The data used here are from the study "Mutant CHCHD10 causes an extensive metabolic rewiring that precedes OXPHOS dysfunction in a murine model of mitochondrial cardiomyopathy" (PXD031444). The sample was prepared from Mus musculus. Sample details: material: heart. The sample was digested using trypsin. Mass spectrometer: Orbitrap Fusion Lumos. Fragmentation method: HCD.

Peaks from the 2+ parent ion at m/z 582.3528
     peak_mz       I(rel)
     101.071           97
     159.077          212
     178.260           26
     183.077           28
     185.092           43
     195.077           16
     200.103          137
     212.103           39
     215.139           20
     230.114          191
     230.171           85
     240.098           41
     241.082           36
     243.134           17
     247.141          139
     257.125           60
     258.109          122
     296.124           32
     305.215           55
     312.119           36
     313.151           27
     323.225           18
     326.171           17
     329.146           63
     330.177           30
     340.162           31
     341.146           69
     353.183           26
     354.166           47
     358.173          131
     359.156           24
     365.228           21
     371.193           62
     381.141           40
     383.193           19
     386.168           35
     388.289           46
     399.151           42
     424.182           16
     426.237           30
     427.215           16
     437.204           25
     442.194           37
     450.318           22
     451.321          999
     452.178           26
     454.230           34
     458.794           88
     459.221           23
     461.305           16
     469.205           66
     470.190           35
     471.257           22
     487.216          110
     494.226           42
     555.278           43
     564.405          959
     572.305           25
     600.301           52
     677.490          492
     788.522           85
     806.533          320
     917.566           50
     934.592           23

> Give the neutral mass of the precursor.
1162.691 Da = 2 × (m/z − 1.00728).

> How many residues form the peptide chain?
The peptide is 8 residues long.

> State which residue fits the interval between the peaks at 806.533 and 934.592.
Delta = 128.059; match: glutamine (Q) (residue mass 128.059).

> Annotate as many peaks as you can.
| m/z | ion |
|---|---|
| 101.07 | immonium Q |
| 159.08 | b2 |
| 200.10 | int. AQ |
| 212.10 | b3-H2O |
| 215.14 | int. EL-CO |
| 230.11 | b3 |
| 240.10 | int. QE-H2O |
| 243.13 | int. EL |
| 257.13 | int. GAQ |
| 258.11 | int. QE |
| 305.22 | whole tag |
| 329.15 | int. AQE |
| 330.18 | a4 |
| 340.16 | b4-H2O |
| 341.15 | b4-NH3 |
| 353.18 | int. QEL-H2O |
| 358.17 | b4 |
| 371.19 | int. QEL |
| 386.17 | int. GAQE |
| 451.32 | y1 |
| 458.79 | y5-H2O++ |
| 459.22 | a5 |
| 469.21 | b5-H2O |
| 470.19 | b5-NH3 |
| 487.22 | b5 |
| 564.41 | y2 |
| 572.31 | a6 |
| 600.30 | b6 |
| 677.49 | y3 |
| 788.52 | y4-H2O |
| 806.53 | y4 |
| 917.57 | y5-NH3 |
| 934.59 | y5 |

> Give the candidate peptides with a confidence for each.
TGAQELLK(tmtpro)
Chance of being right: 0.99

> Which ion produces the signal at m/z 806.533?
m/z 806.533 is identified as y4, representing the last 4 residues (ELLK), charge 1+.

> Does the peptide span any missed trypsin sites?
No.

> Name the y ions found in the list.
y1, y2, y3, y4 and y5.